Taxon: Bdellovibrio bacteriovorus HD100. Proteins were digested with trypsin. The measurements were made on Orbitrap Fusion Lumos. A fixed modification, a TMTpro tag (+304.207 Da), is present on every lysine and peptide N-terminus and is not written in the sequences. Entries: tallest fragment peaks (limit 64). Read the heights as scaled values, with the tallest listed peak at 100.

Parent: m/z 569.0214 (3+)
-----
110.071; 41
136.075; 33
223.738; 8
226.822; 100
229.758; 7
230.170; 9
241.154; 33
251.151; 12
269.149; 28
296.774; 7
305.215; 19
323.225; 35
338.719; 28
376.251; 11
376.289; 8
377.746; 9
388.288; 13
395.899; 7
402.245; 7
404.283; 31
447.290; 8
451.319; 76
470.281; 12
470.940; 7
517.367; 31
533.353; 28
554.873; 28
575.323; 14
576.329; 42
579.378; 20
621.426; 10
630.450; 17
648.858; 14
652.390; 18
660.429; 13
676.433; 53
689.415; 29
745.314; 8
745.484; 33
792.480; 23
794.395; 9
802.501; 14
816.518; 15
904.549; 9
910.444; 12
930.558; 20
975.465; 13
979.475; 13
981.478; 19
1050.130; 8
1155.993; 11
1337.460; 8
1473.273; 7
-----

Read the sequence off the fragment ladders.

Converting the precursor at m/z 569.0214 (3+) to neutral mass gives 1704.042 Da.

Stepping through the y ions from the C-terminus, beginning from water plus a proton (19.018):
y1 451.319: +432.301 = K(+304.21)
y2 579.378: +128.059 = Q
y3 676.433: +97.055 = P
Subtracting the last y ion from MH+: 1028.62 = a stretch of undetermined residues

b ladder, starting at 1.007 for a proton, read from the N-terminus:
b1 404.283: +403.276 = V with the terminal +304.21
b2 517.367: +113.084 = L/I
b3 630.450: +113.083 = L/I
b4 745.484: +115.034 = D
b5 816.518: +71.034 = A
b6 930.558: +114.040 = N

Across the two ladders, b 930.558 to the complement of y 676.433: 99.07 = V

Matched peptide: VLIDANVPQK. Calculated mass: 1704.043 Da. Caveat: nothing in these steps tells L from I.

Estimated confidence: very strong, 99%
Labelled peaks:
| m/z | ion |
|---|---|
| 451.319 | y_1 |
| 676.433 | y_3 |
| 745.484 | b_4 |
| 517.367 | b_2 |
| 404.283 | b_1 |
| 338.719 | y_3^2+ |
| 930.558 | b_6 |
| 579.378 | y_2 |
| 305.215 | tag ion |
| 630.450 | b_3 |
| 816.518 | b_5 |
| 376.289 | a_1 |